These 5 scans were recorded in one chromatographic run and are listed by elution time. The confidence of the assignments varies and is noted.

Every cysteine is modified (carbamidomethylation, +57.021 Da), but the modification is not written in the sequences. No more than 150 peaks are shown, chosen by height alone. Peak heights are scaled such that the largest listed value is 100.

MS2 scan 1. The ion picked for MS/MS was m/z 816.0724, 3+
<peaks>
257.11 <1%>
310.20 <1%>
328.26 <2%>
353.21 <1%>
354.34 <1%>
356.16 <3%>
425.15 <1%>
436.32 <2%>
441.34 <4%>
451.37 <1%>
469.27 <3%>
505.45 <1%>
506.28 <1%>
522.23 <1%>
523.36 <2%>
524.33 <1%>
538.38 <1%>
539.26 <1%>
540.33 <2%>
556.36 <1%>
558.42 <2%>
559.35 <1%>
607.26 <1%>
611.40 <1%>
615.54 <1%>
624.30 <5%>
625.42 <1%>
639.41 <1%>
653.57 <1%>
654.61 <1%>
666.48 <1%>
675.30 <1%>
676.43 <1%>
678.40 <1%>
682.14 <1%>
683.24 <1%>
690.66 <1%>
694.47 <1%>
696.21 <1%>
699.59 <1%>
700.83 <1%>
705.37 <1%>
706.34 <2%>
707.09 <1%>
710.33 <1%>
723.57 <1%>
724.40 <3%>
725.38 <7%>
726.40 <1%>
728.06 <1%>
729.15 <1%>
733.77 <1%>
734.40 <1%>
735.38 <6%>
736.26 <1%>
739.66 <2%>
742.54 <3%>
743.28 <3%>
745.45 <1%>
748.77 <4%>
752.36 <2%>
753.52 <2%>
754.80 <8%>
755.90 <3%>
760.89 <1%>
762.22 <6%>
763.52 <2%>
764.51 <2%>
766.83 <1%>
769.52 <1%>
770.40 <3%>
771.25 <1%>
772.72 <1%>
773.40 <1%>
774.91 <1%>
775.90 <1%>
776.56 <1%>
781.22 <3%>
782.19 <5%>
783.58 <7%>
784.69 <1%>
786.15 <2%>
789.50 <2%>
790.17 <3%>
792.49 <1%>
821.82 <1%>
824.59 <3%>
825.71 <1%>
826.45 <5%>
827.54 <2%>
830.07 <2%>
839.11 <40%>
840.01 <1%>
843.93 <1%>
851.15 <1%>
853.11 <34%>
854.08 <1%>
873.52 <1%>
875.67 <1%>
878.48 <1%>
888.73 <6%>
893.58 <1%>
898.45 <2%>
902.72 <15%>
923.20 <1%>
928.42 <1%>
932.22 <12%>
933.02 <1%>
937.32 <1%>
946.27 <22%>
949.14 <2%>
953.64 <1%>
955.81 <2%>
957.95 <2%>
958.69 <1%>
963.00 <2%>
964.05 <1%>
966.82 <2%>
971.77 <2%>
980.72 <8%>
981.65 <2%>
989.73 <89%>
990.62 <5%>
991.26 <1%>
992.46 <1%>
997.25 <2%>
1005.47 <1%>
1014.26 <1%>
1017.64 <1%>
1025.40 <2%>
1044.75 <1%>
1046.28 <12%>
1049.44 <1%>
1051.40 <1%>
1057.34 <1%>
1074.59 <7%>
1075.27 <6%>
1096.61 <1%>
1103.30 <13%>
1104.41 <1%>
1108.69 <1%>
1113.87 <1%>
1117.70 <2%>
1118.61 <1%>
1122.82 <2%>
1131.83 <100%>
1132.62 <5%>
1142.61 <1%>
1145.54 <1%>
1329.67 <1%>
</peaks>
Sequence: AIGGGLSS[+27.9949]VGGGSSTIKYTTTSSSSR
Confidence in the match: outside chance
Runners-up: AIGGGLSSVGGGS[+27.9949]STIKYTTTSSSSR (outside chance); AIGGGLSSVGGGSS[+27.9949]TIKYTTTSSSSR (outside chance); AIGGGLSSVGGGSST[+27.9949]IKYTTTSSSSR (outside chance)
Fragment assignments (top candidate): 328.26 [a5], 356.16 [b5], 441.34 [a6], 469.27 [b6], 523.36 [y5], 624.30 [y6], 625.42 [y6 M+1], 725.38 [y7], 726.40 [y7 M+1], 752.36 [b9-18], 770.40 [b9], 771.25 [b9 M+1], 782.19 [y15^2], 826.45 [y8], 839.11 [y17^2], 888.73 [y18^2], 946.27 [y19^2], 989.73 [y20^2 or y9], 1046.28 [y21^2], 1074.59 [y22^2], 1103.30 [y23^2], 1117.70 [y10], 1118.61 [y10 M+1], 1131.83 [y24^2]

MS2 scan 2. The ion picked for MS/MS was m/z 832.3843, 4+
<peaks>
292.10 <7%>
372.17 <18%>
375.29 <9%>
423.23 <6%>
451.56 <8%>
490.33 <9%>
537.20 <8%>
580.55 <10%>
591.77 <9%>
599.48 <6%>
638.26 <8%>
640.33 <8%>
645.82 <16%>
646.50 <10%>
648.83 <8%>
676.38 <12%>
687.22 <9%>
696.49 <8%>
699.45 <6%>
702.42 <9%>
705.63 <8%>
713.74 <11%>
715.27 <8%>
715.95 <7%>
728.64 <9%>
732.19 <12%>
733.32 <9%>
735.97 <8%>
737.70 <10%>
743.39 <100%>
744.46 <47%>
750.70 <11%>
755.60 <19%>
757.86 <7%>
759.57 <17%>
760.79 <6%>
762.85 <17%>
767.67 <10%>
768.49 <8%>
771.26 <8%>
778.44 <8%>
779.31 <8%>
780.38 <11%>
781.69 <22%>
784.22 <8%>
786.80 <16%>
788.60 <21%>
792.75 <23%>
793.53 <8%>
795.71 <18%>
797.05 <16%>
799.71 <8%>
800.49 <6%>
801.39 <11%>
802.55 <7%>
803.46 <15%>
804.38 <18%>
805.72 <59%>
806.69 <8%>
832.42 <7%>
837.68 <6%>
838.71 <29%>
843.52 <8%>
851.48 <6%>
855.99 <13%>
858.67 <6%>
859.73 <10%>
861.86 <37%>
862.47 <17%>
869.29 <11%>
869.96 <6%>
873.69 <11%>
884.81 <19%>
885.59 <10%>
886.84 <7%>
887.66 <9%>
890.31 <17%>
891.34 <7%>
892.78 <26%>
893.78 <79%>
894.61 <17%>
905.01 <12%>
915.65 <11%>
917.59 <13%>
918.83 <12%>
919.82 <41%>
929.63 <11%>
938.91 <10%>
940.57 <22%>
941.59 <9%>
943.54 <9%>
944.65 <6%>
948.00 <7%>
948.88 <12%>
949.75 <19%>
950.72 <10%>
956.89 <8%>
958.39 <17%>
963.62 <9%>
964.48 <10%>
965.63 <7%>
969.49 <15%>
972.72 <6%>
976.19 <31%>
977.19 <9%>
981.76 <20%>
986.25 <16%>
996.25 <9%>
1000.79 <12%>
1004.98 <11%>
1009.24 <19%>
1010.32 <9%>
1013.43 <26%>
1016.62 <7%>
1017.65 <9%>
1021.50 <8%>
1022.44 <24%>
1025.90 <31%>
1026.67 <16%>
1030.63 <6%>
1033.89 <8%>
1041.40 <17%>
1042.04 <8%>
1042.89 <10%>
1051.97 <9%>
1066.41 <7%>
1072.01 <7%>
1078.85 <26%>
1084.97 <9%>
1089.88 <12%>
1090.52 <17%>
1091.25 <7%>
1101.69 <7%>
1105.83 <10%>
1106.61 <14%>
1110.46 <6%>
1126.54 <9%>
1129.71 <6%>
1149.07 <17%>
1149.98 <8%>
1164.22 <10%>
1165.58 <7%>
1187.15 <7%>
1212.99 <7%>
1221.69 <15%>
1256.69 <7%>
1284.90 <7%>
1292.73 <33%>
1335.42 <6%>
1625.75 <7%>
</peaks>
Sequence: N[+0.9840]HEEEMNALRGQVGGDVNVEM[+15.9949]DAAPGVDLSR
Confidence in the match: uncertain
Runners-up: NHEEEMNALRGQVGGDVNVEM[+15.9949]DAAPGVDLSR via the M+1 peak (outside chance); NHEEEMNALRGQVGGDVN[+0.9840]VEM[+15.9949]DAAPGVDLSR (outside chance); NHEEEMN[+0.9840]ALRGQVGGDVNVEM[+15.9949]DAAPGVDLSR (outside chance)
Fragment assignments (top candidate): 375.29 [y3], 490.33 [y4], 640.33 [b5], 646.50 [y6], 743.39 [y7], 744.46 [y7 M+1], 755.60 [b13^2], 771.26 [b6], 869.96 [b16^2], 919.82 [b17^2], 976.19 [b18^2], 1025.90 [b19^2 or y29^3], 1090.52 [b20^2], 1164.22 [b21^2], 1221.69 [b22^2 or y24^2], 1292.73 [b24^2]

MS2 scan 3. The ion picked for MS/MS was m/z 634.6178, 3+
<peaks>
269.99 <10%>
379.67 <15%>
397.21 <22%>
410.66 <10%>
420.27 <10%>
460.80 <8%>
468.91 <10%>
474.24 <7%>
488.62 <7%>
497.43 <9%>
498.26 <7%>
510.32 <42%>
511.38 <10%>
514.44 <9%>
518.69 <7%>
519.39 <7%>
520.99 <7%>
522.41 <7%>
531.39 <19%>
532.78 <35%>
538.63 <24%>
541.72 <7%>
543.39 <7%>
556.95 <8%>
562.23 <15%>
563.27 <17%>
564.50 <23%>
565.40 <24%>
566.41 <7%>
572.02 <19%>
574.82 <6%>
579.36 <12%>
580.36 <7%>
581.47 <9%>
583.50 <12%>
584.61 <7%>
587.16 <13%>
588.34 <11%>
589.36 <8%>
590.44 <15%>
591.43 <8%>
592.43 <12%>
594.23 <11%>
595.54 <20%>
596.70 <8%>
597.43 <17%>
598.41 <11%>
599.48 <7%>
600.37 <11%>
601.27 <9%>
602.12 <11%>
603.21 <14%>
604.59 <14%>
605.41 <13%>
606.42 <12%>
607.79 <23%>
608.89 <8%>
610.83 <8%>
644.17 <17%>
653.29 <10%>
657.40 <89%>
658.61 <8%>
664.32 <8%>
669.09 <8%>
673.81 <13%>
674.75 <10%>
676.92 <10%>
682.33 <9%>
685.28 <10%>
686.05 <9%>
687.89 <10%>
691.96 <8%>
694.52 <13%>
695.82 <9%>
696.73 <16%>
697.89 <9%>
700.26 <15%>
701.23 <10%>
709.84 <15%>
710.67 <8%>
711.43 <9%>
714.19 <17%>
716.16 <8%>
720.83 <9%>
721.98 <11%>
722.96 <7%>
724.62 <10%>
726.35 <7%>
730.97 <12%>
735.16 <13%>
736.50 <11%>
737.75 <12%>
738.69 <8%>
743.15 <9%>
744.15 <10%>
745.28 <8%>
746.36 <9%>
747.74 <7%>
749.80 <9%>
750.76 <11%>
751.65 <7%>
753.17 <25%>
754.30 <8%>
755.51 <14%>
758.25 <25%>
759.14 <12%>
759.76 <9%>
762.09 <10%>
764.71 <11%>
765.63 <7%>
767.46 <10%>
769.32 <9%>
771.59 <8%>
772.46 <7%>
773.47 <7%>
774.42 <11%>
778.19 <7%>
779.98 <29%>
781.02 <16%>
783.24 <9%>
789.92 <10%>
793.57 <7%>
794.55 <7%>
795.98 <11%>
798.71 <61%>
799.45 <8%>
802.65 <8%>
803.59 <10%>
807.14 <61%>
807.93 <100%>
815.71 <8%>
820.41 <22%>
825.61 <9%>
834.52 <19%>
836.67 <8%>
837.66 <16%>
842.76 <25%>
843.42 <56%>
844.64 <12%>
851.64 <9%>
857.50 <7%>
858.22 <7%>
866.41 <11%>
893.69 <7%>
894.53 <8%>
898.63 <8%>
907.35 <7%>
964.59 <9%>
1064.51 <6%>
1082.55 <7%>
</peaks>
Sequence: DTAPVLDSDGSYFIYSK, carrying an aluminium ion in place of three protons (+23.958 Da) at an undetermined site
Confidence in the match: probable
Runners-up: none
Fragment assignments: 397.21 [y3], 510.32 [y4], 511.38 [y4 M+1], 532.78 [b11-18^2], 541.72 [b11^2], 579.36 [b6-18], 597.43 [b6], 653.29 [y11^2], 657.40 [y5], 709.84 [y12^2], 799.45 [b8], 807.93 [y14^2], 820.41 [y6], 843.42 [y15^2], 964.59 [y8], 1082.55 [b11]

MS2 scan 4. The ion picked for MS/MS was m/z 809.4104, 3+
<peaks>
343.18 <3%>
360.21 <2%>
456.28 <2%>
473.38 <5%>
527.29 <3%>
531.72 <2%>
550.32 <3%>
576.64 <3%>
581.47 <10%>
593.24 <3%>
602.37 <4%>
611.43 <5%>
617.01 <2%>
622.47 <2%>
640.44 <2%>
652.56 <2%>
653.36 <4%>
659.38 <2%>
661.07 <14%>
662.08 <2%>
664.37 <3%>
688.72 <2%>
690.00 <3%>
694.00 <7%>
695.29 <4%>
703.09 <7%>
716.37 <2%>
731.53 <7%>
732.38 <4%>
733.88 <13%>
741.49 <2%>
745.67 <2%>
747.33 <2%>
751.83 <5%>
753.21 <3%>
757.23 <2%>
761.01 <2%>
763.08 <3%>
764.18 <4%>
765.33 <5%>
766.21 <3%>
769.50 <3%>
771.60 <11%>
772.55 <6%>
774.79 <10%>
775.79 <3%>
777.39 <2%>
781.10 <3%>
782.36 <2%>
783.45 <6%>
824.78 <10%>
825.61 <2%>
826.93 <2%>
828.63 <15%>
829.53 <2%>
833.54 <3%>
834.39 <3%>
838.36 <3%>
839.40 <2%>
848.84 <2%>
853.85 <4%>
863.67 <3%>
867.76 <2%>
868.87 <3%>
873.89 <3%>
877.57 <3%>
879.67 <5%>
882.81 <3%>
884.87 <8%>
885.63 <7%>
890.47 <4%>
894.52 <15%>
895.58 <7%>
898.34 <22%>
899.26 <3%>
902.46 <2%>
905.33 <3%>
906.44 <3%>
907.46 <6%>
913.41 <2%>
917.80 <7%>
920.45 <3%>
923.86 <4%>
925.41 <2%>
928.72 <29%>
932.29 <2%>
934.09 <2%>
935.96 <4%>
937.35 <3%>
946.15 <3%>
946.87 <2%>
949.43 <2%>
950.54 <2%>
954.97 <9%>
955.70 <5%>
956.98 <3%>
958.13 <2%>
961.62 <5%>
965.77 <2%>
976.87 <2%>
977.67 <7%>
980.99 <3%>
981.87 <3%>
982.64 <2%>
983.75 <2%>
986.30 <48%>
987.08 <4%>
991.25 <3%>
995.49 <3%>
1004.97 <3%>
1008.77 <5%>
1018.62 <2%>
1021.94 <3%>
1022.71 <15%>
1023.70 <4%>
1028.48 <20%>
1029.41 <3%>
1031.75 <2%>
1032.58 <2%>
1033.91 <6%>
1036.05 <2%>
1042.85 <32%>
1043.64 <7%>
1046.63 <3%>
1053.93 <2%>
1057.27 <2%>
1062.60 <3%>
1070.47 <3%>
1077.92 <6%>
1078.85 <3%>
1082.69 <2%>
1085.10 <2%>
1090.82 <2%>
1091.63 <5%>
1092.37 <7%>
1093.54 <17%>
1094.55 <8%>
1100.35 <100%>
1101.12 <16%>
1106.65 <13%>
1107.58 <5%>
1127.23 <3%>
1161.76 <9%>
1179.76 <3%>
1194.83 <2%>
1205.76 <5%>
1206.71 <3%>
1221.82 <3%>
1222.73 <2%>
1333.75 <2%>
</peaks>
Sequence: NLDLDSIIAEVKAQYEEIANR with a sodium ion in place of a proton (+21.982 Da) (unlocalised)
Confidence in the match: probable
Runners-up: none
Fragment assignments: 473.38 [y4], 661.07 [y11^2], 731.53 [y6], 733.88 [y19^3], 771.60 [b7], 772.55 [b7 M+1], 828.63 [y14^2], 884.87 [y15^2 or b8], 894.52 [y7], 895.58 [y7 M+1], 928.72 [y16^2], 955.70 [b9], 986.30 [y17^2], 1022.71 [y8], 1023.70 [y8 M+1], 1042.85 [y18^2], 1093.54 [y9], 1094.55 [y9 M+1], 1100.35 [y19^2], 1106.65 [b10], 1107.58 [b10 M+1], 1205.76 [b11], 1206.71 [b11 M+1], 1221.82 [y10], 1222.73 [y10 M+1], 1333.75 [b12]

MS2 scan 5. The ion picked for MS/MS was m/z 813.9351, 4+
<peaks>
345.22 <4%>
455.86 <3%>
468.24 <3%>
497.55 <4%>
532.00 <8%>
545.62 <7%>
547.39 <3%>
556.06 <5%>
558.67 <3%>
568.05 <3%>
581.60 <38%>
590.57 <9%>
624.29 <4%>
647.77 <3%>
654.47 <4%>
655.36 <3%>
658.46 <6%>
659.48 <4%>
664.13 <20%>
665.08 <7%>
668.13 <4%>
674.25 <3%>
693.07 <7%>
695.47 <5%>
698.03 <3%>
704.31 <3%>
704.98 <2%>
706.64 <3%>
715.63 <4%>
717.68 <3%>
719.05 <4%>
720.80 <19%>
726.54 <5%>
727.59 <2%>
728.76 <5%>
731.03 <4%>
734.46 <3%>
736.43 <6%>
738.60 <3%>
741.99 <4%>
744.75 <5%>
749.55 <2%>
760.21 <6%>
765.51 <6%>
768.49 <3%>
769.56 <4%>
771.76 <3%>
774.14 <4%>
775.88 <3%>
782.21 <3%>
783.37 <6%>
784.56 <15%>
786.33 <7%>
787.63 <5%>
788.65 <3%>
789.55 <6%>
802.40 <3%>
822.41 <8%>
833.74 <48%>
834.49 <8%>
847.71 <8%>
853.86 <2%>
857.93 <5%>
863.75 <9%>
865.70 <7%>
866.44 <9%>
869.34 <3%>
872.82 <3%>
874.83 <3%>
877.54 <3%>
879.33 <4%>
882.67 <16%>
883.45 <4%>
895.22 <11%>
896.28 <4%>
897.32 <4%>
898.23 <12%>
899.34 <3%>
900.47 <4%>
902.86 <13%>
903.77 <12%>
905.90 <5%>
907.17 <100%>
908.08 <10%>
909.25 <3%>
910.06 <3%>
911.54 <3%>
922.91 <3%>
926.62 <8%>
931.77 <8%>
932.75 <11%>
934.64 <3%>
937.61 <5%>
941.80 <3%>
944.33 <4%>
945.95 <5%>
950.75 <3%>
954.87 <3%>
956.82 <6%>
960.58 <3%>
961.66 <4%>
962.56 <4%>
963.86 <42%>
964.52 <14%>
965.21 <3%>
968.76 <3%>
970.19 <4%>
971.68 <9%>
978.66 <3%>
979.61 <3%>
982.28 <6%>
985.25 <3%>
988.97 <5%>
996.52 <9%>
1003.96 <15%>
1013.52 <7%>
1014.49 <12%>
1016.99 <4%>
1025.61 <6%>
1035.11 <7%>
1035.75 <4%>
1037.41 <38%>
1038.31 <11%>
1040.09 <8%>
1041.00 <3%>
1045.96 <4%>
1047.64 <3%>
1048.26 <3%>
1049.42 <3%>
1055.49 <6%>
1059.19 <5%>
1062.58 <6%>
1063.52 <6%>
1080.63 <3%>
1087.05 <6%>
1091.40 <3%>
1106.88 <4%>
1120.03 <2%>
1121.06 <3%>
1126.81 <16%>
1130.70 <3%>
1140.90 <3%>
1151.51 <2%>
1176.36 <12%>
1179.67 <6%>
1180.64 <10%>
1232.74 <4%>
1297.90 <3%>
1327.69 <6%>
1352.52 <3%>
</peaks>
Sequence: CPAPN[+0.9840]LEGGPSVFIFPPNIKDVLMISLTPK
Confidence in the match: probable
Runners-up: none
Fragment assignments: 345.22 [y3], 658.46 [y6], 720.80 [b14^2], 783.37 [b7], 833.74 [y15^2], 882.67 [b17-18^2], 898.23 [y16-18^2], 907.17 [y16^2], 963.86 [y17^2], 1037.41 [y18^2], 1126.81 [b21^2], 1176.36 [b22^2], 1180.64 [b12], 1327.69 [b13]

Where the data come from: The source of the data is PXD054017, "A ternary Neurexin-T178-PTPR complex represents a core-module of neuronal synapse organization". The study's record names Mus musculus and Rattus norvegicus. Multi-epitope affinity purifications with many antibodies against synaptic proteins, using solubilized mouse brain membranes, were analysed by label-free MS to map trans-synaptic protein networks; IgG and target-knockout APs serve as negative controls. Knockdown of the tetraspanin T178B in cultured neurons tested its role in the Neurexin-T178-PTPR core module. Conditions of this sample: material: brain membrane fraction; genotype: HA-CBLN1 knock-in; treatment: affinity purification with anti-HA-CBLN1; method: Orbitrap Elite, CID top10. Digest: trypsin. Fragments were measured at unit resolution, so match them within 0.5 m/z.